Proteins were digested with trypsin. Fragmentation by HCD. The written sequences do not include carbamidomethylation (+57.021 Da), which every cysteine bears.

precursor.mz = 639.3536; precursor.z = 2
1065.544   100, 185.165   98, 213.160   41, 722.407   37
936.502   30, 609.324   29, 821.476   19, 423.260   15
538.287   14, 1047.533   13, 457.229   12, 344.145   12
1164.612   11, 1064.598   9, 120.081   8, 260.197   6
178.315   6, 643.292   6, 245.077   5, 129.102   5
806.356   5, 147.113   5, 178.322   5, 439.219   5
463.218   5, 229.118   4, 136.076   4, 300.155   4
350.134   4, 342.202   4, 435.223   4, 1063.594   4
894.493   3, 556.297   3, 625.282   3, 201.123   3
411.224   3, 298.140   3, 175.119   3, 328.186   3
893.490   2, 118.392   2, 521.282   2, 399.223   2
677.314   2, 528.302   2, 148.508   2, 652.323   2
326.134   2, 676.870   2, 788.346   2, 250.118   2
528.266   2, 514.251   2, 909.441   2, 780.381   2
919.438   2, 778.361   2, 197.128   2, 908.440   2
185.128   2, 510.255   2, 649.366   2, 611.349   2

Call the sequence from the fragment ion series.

The neutral mass of the precursor (m/z 639.3536, 2+) is 1276.693 Da.

y series, read from the C-terminus, starting from water plus a proton (19.018):
y1 147.113: +128.095 = K
y2 260.197: +113.084 = L/I
y3 423.260: +163.063 = Y
y4 538.287: +115.027 = D
y5 609.324: +71.037 = A
y6 722.407: +113.083 = L/I
y7 821.476: +99.069 = V
y8 936.502: +115.026 = D
y9 1065.544: +129.042 = E
y10 1164.612: +99.068 = V
Going from the last y ion to the whole peptide (MH+): 113.09 = L/I

b series read N-terminus first; origin at a proton (1.007):
b2 213.160: +212.153 = a gap that may be L/I + V (this step gives no order)
b3 342.202: +129.042 = E
b4 457.229: +115.027 = D
b5 556.297: +99.068 = V

The peptide in the match is LVEDVLADYLK, at 1276.691 Da by calculation. Caveat: nothing in these steps tells L from I.

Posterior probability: 99%
Annotated peaks: y1-H2O 129.102 | immonium Y 136.076 | y1 147.113 | LA internal 185.128 | a2 185.165 | VE-CO internal 201.123 | b2 213.160 | VE internal 229.118 | ED internal 245.077 | y2 260.197 | LAD internal 300.155 | VED-H2O internal 326.134 | DVL internal 328.186 | b3 342.202 | VED internal 344.145 | ADY internal 350.134 | DVLA internal 399.223 | y3 423.260 | b4-H2O 439.219 | b4 457.229 | LADY internal 463.218 | a5 528.302 | y4 538.287 | b5 556.297 | y5 609.324 | y6 722.407 | y7 821.476 | y8 936.502 | y9-H2O 1047.533 | y9 1065.544 | y10 1164.612